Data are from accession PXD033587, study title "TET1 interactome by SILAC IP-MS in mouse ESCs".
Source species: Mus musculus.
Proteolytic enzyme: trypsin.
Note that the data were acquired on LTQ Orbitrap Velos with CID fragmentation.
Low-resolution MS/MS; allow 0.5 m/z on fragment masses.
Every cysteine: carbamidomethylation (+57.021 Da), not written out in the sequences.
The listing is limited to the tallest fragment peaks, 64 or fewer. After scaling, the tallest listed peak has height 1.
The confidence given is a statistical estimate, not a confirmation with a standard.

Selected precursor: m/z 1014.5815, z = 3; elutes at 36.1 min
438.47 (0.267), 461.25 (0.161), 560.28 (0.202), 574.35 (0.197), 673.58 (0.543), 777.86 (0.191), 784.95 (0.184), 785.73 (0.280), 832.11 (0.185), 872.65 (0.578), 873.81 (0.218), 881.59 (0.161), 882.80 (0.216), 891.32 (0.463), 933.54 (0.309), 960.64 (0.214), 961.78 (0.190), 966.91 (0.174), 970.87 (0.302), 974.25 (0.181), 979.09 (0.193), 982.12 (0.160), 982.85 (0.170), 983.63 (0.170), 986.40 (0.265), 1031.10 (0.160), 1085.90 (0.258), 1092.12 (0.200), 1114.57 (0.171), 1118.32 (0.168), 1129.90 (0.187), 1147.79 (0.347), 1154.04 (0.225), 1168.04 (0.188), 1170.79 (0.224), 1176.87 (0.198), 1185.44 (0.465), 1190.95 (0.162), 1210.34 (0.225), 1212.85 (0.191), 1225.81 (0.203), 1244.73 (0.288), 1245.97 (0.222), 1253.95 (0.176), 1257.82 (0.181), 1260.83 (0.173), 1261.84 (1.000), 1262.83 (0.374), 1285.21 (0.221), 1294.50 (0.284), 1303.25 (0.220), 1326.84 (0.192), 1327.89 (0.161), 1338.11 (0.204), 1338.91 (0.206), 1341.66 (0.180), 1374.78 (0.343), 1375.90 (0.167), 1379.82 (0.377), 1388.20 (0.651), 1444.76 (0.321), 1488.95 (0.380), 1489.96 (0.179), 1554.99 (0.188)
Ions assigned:
438.47 → y4
785.73 → y7 +SFI
872.65 → y8 +S
1147.79 → y10 +QF
1261.84 → y11 +N
1374.78 → y12 +L
1488.95 → y13 +N
1185.44 → y21++
673.58 → b6
970.87 → b9 +PLS
1212.85 → b11 +IE
1326.84 → b12 +N
777.86 → b14++ +NL
891.32 → b16++ +NL
1085.90 → b19++ +NQF
1388.20 → b25++
1444.76 → b26++ +I
873.81 → y8 isotope
1262.83 → y11 isotope
1327.89 → b12 isotope
1375.90 → y12 isotope
1489.96 → y13 isotope
Peptide call: VLPHLIPLSIENNLNLNQFSSFIAVIK[+8.0142] [near certain]
Modifications: a heavy SILAC label on K27
Calculated monoisotopic mass: 3040.7205 Da
Share of listed intensity explained: 48%
Bond coverage: 13 of 26
Observed mass: 3040.723 Da